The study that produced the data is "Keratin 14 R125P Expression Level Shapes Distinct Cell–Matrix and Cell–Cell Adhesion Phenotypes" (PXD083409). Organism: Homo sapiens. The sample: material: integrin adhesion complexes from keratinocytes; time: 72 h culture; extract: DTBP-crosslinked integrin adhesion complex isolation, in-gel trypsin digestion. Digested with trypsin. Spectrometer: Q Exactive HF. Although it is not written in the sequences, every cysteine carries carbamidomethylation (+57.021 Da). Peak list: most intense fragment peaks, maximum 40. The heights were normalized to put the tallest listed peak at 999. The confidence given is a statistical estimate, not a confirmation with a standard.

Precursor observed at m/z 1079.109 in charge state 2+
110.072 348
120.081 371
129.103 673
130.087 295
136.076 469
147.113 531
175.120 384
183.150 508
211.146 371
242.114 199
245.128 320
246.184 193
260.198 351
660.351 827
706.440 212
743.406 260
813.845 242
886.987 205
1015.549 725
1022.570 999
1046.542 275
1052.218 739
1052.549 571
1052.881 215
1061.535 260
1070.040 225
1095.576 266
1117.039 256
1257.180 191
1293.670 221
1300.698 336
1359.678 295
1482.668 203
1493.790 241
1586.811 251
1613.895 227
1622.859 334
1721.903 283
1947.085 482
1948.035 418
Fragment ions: {"y18++": 1022.570, "a2+": 183.150, "y17+": 1947.085, "imm(Y)": 136.076, "y1+": 175.120, "imm(F)": 120.081, "b2+": 211.146, "y14+": 1622.859, "y15+": 1721.903, "b13-H2O++": 743.406, "y13+": 1493.790, "y11+": 1293.670}
Suggested sequence: LPPKVESLESLYFTPIPAR [0.90]
Modified residues: none; Calculated mass: 2156.1881 Da; Bonds covered: 7 of 18; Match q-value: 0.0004; Protein match: Nuclear mitotic apparatus protein 1 (NUMA1, Q14980); Position in protein: 1763-1781; Protein's organism: Homo sapiens; Order not fixed by the main ion series: P3-K4, S7-L8, E9-A18